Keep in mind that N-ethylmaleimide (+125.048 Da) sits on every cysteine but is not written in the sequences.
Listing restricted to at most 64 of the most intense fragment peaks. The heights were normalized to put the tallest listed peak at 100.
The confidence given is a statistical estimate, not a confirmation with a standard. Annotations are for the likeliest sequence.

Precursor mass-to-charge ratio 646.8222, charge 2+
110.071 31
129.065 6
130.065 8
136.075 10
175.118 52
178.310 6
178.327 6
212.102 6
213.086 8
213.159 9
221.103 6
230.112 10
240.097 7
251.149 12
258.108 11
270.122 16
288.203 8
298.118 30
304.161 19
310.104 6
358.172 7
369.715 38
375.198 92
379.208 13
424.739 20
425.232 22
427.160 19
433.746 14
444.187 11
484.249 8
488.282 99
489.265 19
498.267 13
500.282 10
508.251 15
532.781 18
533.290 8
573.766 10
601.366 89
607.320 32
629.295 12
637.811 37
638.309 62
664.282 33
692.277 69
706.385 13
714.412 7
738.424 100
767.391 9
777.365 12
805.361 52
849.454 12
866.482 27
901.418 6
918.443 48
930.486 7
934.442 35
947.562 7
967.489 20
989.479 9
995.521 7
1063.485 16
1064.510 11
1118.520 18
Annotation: 175.118 = y1, 304.161 = y2, 375.198 = y3, 488.282 = y4, 601.366 = y5, 738.424 = y6, 369.715 = y6^2+, 866.482 = y7, 433.746 = y7^2+, 995.521 = y8, 498.267 = y8^2+, 298.118 = b2, 427.160 = b3, 692.277 = b5, 805.361 = b6, 918.443 = b7, 989.479 = b8, 1118.520 = b9, 358.172 = y3-17, 849.454 = y7-17, 424.739 = y7-18^2+, 425.232 = y7-17^2+, 489.265 = y8-18^2+, 901.418 = b7-17, 270.122 = a2, 664.282 = a5, 777.365 = a6, 637.811 = precursor-18^2+, 638.309 = precursor-17^2+, 230.112 = int(EQ-28), 240.097 = int(EQ-18), 251.149 = int(HL), 258.108 = int(EQ), 379.208 = int(QHL), 444.187 = int(WEQ), 508.251 = int(EQHL), 110.071 = H immonium
Proposed peptides:
1) (-17.03)-QWEQHLIAER: very high, 99%
Calculated monoisotopic mass: 1291.6309 Da; Backbone bonds with an ion: 8 of 9; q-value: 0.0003; Order not shown by the fragments: Q1-W2

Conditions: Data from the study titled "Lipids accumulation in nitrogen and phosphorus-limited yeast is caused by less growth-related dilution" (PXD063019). Species listed for the study: Yarrowia lipolytica and Rhodotorula toruloides. The sample: strain: IFO0880; material: cells; method: label-free data-dependent acquisition, Orbitrap Fusion Lumos. Cleaved with trypsin. Fragmentation used: HCD.